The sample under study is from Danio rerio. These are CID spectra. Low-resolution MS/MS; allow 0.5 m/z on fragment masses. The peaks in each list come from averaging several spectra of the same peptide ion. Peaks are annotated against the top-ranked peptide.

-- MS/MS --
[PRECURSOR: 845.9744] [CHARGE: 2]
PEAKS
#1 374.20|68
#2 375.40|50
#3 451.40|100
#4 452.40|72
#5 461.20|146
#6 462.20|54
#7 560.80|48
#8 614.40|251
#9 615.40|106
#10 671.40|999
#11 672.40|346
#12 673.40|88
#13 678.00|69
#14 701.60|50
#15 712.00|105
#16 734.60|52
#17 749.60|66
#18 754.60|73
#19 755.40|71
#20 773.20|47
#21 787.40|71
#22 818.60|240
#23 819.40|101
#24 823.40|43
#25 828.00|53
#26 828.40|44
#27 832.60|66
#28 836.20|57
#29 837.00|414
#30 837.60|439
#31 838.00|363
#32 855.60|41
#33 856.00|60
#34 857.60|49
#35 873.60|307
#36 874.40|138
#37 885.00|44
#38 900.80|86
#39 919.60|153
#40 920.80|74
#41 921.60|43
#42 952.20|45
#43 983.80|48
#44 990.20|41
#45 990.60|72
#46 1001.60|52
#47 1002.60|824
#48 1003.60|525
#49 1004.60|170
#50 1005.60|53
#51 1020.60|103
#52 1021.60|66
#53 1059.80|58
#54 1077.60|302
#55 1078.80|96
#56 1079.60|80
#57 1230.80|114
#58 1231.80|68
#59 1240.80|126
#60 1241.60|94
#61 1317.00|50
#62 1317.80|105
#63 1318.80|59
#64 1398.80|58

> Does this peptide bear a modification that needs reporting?
Yes, it is modified: cyclisation to pyroglutamate on Q1.

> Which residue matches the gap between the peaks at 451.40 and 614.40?
A residue mass of 163.06, that of tyrosine (Y), matches the observed gap of 163.00.

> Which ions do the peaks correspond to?
374.20 = y3, 461.20 = y4, 671.40 = y6, 818.60 = y7, 919.60 = y8, 990.60 = y9, 1077.60 = y10, 1240.80 = y11, 451.40 = b4, 614.40 = b5, 701.60 = b6, 873.60 = b8, 1020.60 = b9, 1230.80 = b11, 1317.80 = b12, 1059.80 = y10-H2O, 754.60 = b7-H2O, 855.60 = b8-H2O, 1002.60 = b9-H2O, 1398.80 = b13-H2O, 837.00 = p-H2O^2, 462.20 = y4+i, 615.40 = b5+i, 672.40 = y6+i, 819.40 = y7+i, 874.40 = b8+i, 1003.60 = b9-H2O+i, 1021.60 = b9+i, 1231.80 = b11+i, 1318.80 = b12+i

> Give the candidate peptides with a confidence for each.
Q(pyro)ILLYSATFPLSVQK, high, 99%

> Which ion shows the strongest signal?
The signal at m/z 671.40 corresponds to y6, namely the last 6 residues (PLSVQK), charge 1+.

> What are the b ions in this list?
b4, b5, b6, b8, b9, b11 and b12.

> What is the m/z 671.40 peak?
That peak, m/z 671.40, is y6: the last 6 residues (PLSVQK), charge 1+.

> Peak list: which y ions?
y3, y4, y6, y7, y8, y9, y10 and y11.